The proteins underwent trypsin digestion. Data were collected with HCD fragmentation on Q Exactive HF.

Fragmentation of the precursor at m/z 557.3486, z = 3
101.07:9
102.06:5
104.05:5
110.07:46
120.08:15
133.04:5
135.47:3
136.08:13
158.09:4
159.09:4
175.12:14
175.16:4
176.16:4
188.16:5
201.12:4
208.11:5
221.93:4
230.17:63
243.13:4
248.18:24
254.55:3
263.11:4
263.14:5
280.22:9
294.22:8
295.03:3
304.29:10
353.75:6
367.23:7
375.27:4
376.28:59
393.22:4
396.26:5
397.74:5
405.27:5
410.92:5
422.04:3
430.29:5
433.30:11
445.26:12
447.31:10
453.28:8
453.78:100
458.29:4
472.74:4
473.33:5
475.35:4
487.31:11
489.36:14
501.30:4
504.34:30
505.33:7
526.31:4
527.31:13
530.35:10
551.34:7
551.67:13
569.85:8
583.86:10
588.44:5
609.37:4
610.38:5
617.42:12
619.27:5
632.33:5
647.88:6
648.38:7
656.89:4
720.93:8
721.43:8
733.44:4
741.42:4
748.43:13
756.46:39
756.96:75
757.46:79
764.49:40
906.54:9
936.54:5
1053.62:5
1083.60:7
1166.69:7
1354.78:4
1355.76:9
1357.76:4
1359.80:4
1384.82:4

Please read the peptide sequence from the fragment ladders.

A neutral mass of 1669.024 Da follows from the precursor at m/z 557.3486 with charge 3+.

y ladder from the C-terminus, baseline water + proton = 19.018:
y1 376.28: +357.26 = K(+229.16)
y2 504.34: +128.06 = Q
y3 617.42: +113.08 = L/I
y4 764.49: +147.07 = F
y6 936.54: +172.05 = a gap that could be D + G
y7 1083.60: +147.06 = F
Between the last y ion and the whole peptide (MH+): 586.43 = K(+229.16) with the terminal +229.16

With a proton (1.007) as the starting point, the b ladder from the N-terminus reads:
b? 906.54: +905.53 = a gap that this step does not resolve
b? 1053.62: +147.08 = F
b? 1166.69: +113.07 = L/I
From the final b ion to the whole peptide (MH+ minus water): 485.33 = a gap that could be K(+229.16) + Q

Sequence with mass gaps: (tmt)-K(tmt)F[172.05 Da]FLQK(tmt). Read L as L or I.

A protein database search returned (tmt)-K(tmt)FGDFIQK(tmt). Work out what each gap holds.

GD accounts for the 172.05 gap (calc. 172.048).
Calculated mass 1669.017 Da; observed 1669.024 Da.

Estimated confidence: 0.99
Explained peaks: 101.07 (imm Q), 120.08 (imm F), 230.17 (intact tag), 294.22 (b1^2), 376.28 (y1), 396.26 (b3^2), 445.26 (b4-NH3^2), 453.78 (b4^2), 487.31 (y2-NH3), 504.34 (y2), 527.31 (b5^2), 551.34 (prec-H2O^3), 551.67 (prec-NH3^3), 583.86 (b6^2), 617.42 (y3), 647.88 (b7^2), 648.38 (b7^2+i), 764.49 (y4), 906.54 (b4), 936.54 (y6), 1053.62 (b5), 1083.60 (y7), 1166.69 (b6)